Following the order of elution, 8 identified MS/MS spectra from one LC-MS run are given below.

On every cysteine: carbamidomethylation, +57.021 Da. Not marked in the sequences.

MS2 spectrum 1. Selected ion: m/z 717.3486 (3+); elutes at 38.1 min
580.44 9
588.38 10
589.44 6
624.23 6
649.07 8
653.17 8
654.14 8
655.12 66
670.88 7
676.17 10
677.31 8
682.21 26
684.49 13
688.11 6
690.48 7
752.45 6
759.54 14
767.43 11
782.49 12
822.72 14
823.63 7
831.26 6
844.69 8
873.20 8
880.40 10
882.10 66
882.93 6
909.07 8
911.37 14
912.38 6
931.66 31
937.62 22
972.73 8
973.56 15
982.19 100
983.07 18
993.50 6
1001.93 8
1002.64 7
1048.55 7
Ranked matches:
1. SVTVTQKVEEHEETFEEK at M+1 (prob. 0.90)
Calculated mass: 2148.0223 Da
What each peak is: y(9)-H2O++ = 580.44; a(6) or y(14)+++ = 588.38; y(5) = 653.17; y(16)+++ = 655.12; b(12)++ = 684.49; y(12)++ = 767.43; y(6) = 782.49; b(15)++ or y(14)-H2O++ = 873.20; y(14)++ = 882.10; y(7) = 911.37; y(7) isotope = 912.38; y(15)++ = 931.66; b(16)++ = 937.62; b(9) = 972.73; y(16)++ = 982.19; b(17)++ = 1001.93; y(8) = 1048.55

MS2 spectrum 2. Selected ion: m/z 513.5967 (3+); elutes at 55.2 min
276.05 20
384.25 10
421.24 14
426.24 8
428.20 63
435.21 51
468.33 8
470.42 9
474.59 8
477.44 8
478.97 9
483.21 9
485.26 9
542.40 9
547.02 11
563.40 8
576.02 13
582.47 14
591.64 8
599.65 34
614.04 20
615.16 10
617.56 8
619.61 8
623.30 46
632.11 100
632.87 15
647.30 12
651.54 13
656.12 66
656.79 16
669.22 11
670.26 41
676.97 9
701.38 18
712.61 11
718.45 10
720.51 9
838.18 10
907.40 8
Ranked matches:
1. FQPPEAPASWPGVR (prob. 0.99)
Calculated mass: 1537.7678 Da
What each peak is: b(2) = 276.05; b(7)++ = 384.25; y(4) = 428.20; y(8)++ = 435.21; y(12)-H2O++ = 623.30; y(12)++ = 632.11; b(6) = 670.26; y(6) = 701.38; b(8) = 838.18; b(9)-H2O = 907.40

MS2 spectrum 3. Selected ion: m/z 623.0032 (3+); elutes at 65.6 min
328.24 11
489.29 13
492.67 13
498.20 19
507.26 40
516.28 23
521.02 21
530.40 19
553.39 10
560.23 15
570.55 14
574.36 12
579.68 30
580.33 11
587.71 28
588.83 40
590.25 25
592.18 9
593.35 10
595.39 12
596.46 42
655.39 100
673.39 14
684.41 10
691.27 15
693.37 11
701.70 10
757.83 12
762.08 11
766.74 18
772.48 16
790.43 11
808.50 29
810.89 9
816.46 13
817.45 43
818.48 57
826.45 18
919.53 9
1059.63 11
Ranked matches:
1. NTTFNIVGTTYPINLAK (prob. 0.90)
Calculated mass: 1865.9887 Da
What each peak is: y(6)++ = 328.24; b(10)-H2O++ = 516.28; b(5)-H2O = 560.23; y(11)++ = 588.83; y(6) = 655.39; b(6)-H2O = 673.39; b(6) = 691.27; b(7)-H2O = 772.48; b(7) = 790.43; b(15)-H2O++ = 816.46; y(7) = 818.48; y(15)++ = 826.45; y(8) = 919.53

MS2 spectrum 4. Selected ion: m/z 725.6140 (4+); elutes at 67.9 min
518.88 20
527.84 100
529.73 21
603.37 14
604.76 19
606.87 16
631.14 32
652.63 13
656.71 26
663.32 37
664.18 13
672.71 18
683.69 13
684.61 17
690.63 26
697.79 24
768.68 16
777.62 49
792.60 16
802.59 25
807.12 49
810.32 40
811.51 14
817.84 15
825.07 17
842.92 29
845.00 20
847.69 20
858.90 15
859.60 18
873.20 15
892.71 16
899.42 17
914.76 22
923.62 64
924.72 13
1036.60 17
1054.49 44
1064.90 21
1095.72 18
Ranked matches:
1. GQEVLLQGSDKGVEIYEPFFTQGETK (prob. 0.90)
Calculated mass: 2898.4287 Da
What each peak is: y(9)++ = 527.84; b(12)++ = 606.87; b(13)++ = 656.71; y(6) = 663.32; y(6) isotope = 664.18; b(15)++ = 777.62; y(7) = 810.32; y(7) isotope = 811.51; b(16)++ = 858.90; y(15)++ = 873.20; b(17)++ = 923.62; b(19)-H2O++ or y(9)-H2O = 1036.60; y(9) = 1054.49

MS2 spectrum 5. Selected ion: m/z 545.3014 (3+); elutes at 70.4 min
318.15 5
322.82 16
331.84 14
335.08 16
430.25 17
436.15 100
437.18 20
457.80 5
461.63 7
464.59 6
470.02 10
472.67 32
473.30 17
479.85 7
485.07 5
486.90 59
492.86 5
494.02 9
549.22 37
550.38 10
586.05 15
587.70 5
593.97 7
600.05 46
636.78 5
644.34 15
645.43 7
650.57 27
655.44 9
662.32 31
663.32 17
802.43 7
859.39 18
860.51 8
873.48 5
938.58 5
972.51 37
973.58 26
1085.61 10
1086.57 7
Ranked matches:
1. YAHALVFGILLTCR (prob. 0.99)
Calculated mass: 1632.8810 Da
What each peak is: y(2)-NH3 = 318.15; y(5)++ = 331.84; y(2) = 335.08; b(8)++ = 430.25; y(3) = 436.15; y(3) isotope = 437.18; b(9)++ = 486.90; y(4) = 549.22; y(4) isotope = 550.38; b(11)++ = 600.05; y(5)-H2O = 644.34; y(5)-H2O isotope = 645.43; b(12)++ = 650.57; b(6) = 655.44; y(5) = 662.32; y(5) isotope = 663.32; b(7) = 802.43; b(8) = 859.39; b(8) isotope = 860.51; b(9) = 972.51; b(9) isotope = 973.58; b(10) = 1085.61; b(10) isotope = 1086.57

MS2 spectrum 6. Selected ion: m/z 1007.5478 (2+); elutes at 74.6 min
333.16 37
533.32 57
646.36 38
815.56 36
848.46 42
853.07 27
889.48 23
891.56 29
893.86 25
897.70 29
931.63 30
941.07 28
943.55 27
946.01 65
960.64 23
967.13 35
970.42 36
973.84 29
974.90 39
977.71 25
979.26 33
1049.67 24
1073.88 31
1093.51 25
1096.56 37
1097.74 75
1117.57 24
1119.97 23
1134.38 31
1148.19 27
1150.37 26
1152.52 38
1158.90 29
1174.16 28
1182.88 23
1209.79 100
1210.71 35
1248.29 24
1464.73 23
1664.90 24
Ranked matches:
1. TVFGVTTVLTM(+15.99)TTLSISAR (prob. 0.90)
Calculated mass: 2013.0816 Da
What each peak is: y(3) = 333.16; y(5) = 533.32; y(6) = 646.36; y(8) = 848.46; y(10) = 1096.56; y(11) = 1209.79; y(11) isotope = 1210.71; b(14)-NH3 = 1464.73; b(16)-NH3 = 1664.90

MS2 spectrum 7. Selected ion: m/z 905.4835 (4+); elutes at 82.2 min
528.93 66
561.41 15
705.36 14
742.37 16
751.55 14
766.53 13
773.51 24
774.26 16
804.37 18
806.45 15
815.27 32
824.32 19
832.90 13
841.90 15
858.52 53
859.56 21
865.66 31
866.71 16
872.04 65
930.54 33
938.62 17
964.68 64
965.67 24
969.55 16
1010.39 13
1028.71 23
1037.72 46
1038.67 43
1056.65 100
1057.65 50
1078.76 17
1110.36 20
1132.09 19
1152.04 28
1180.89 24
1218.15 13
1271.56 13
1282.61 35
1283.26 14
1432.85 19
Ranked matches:
1. LLVDDPIVVNPGEAITLVCVTTGGEPTPSLTWVR (prob. 0.90)
Calculated mass: 3617.9015 Da
What each peak is: y(9)++ = 528.93; y(4) = 561.41; y(14)++ = 751.55; b(7) = 766.53; b(15)++ = 773.51; y(7) = 858.52; y(7) isotope = 859.56; b(8) = 865.66; b(8) isotope = 866.71; y(17)++ = 930.54; b(9) = 964.68; b(9) isotope = 965.67; b(19)++ = 1010.39; y(19)-H2O++ = 1028.71; y(19)++ = 1037.72; y(9) = 1056.65; y(9) isotope = 1057.65; b(10) = 1078.76; b(21)++ = 1110.36; y(24)++ = 1271.56; b(25)++ = 1282.61; b(14) = 1432.85

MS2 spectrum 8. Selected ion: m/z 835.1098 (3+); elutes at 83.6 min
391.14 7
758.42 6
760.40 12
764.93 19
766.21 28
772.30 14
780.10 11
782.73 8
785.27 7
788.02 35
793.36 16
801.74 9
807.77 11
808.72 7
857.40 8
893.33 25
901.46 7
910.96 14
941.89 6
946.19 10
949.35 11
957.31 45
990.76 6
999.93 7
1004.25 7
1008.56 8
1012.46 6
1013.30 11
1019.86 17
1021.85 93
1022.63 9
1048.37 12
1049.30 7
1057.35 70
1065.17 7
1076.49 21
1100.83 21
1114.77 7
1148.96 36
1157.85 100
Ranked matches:
1. (+42.01)-M(+15.99)NSAEQTVTWLITLGVLESPKK (prob. 0.90)
Calculated mass: 2502.3040 Da
What each peak is: b(3) = 391.14; b(13)-H2O++ = 758.42; y(21)+++ = 772.30; y(14)++ = 793.36; y(8) = 857.40; y(16)++ or b(16)-H2O++ = 893.33; b(8)-H2O = 901.46; y(17)++ = 957.31; y(18)++ = 1021.85; y(19)++ = 1057.35; y(20)++ = 1100.83; y(21)++ = 1157.85

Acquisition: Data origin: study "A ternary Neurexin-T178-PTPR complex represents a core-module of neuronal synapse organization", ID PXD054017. Species in the dataset: Mus musculus and Rattus norvegicus. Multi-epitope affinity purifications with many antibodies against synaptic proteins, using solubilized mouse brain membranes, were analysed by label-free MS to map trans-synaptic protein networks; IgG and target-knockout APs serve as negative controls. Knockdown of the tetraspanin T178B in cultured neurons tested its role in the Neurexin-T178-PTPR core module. Sample conditions: material: brain membrane fraction; treatment: affinity purification with anti-GBRA1; method: Orbitrap Elite, CID top10. Digested with trypsin. The fragment scans are low resolution (about ±0.5 m/z).